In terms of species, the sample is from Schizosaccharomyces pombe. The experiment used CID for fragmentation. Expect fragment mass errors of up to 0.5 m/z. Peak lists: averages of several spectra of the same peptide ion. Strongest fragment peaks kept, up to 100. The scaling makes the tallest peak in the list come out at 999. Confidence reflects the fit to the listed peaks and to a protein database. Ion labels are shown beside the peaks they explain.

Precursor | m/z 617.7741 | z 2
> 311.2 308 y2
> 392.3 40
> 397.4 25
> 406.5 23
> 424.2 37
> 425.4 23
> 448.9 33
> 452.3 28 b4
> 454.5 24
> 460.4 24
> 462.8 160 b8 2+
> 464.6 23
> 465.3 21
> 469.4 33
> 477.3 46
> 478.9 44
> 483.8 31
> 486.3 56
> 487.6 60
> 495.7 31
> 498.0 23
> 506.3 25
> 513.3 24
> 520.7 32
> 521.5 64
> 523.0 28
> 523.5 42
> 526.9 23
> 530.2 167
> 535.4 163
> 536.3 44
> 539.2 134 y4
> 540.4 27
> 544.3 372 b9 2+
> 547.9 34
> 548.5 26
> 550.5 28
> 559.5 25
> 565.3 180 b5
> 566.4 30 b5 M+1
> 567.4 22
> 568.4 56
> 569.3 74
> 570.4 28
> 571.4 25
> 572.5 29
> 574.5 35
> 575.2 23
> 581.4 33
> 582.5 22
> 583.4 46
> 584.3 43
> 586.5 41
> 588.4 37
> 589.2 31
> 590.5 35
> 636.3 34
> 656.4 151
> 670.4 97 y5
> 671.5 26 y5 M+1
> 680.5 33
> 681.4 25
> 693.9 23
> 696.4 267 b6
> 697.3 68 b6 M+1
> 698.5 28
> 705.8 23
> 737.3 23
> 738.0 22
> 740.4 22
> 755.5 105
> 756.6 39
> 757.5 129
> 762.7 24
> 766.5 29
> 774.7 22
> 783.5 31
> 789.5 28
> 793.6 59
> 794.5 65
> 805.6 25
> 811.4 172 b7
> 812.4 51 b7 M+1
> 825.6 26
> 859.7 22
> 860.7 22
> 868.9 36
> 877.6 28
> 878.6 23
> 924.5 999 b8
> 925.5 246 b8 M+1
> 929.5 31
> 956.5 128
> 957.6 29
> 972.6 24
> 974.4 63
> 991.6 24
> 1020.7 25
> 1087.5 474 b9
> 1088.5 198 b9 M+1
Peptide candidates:
1. AHNEIMDLYE: 0.99
Modified residues: none; Chemical formula: C53H79N13O19S; Bond coverage: 6 of 9; From protein: Putative alanine aminotransferase (alt1, Q10334); Protein positions: 481-490; Protein's organism: Schizosaccharomyces pombe; Residues the ladder does not order: A1-E4